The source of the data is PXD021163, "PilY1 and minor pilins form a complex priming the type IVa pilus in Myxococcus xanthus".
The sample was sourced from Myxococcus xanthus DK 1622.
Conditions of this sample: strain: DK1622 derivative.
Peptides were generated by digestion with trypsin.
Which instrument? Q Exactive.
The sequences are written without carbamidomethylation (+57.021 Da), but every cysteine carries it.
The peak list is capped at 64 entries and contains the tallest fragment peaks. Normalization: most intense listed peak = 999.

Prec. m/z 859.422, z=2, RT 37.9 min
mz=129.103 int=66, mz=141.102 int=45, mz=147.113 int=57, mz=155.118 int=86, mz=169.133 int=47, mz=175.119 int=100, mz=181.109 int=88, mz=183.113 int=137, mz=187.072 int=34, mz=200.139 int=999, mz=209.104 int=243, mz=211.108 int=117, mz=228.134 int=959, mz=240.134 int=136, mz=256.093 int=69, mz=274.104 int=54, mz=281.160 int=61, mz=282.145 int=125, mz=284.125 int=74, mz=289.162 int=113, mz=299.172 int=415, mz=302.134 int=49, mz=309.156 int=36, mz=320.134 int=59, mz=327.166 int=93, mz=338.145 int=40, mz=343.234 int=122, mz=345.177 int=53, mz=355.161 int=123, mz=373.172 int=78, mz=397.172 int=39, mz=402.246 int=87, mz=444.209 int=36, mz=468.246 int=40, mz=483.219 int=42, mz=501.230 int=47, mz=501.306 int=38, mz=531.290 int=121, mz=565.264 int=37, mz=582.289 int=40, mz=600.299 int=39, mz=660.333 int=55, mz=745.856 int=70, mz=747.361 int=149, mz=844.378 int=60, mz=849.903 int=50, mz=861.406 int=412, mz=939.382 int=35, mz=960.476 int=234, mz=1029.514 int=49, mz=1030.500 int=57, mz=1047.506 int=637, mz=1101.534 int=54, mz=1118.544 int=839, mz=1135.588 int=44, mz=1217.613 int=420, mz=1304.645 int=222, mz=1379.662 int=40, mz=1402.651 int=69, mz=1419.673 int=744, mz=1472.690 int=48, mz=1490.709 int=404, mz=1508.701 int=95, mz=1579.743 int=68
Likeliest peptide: NLAN(deam)SVASVNSEEINR
Posterior probability: 0.99
PTMs: deamidation on N4; Explained intensity: 80%; Bond coverage: 14 of 15; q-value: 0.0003; Protein match: TonB-dependent receptor (MXAN_4746, Q1D365); Position in protein: 99-114; Stretches of unproven order: N1-L2
Peak labels: y1 at 175.119, int. AN(deam) at 187.072, a2 at 200.139, b2-NH3 at 211.108, b2 at 228.134, int. AN(deam)S-H2O at 256.093, int. AN(deam)S at 274.104, b3-H2O at 281.160, b3-NH3 at 282.145, int. N(deam)SV-H2O at 284.125, y2 at 289.162, b3 at 299.172, int. N(deam)SV at 302.134, int. SVAS at 345.177, int. AN(deam)SV at 373.172, b4-NH3 at 397.172, y3 at 402.246, b5-H2O at 483.219, b5 at 501.230, y4 at 531.290, b6-H2O at 582.289, b6 at 600.299, y5 at 660.333, y14²⁺ at 745.856, y6 at 747.361, y7-NH3 at 844.378, y7 at 861.406, y8 at 960.476, y9 at 1047.506, y10 at 1118.544, y11 at 1217.613, y12 at 1304.645, y13-NH3 at 1402.651, y13 at 1419.673, y14-H2O at 1472.690, y14 at 1490.709